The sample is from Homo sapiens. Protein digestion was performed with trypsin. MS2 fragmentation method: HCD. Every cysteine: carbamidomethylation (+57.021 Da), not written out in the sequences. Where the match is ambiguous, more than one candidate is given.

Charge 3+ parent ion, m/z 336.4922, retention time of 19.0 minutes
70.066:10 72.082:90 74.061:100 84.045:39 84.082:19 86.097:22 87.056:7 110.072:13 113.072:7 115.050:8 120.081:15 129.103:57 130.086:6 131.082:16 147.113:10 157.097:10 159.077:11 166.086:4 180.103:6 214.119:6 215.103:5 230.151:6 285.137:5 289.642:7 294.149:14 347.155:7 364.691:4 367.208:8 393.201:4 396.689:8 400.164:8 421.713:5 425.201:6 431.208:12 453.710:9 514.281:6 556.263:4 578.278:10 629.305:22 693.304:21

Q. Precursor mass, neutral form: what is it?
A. The expression (m/z − 1.00728) × 3 evaluates to 1006.455 Da.

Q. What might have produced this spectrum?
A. TGGVDFHM(+15.99)K (very strong, 99%)

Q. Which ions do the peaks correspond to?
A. 72.08: imm(V), 74.06: y1++, 84.08: imm(K-NH3), 87.06: internal GG-CO, 110.07: imm(H), 115.05: internal GG, 120.08: imm(F), 129.10: y1-H2O, 130.09: y1-NH3, 131.08: a2, 147.11: y1, 157.10: internal GV, 159.08: b2, 214.12: internal GGV, 215.10: internal VD, 230.15: y2-CH4SO, 285.14: internal FH, 289.64: y4++, 294.15: y2, 347.16: y5++, 364.69: y6-CH4SO++, 367.21: y3-CH4SO, 393.20: y7-CH4SO++, 396.69: y6++, 400.16: internal DFH, 421.71: y8-CH4SO++, 425.20: y7++, 431.21: y3, 453.71: y8++, 514.28: y4-CH4SO, 578.28: y4, 629.31: y5-CH4SO, 693.30: y5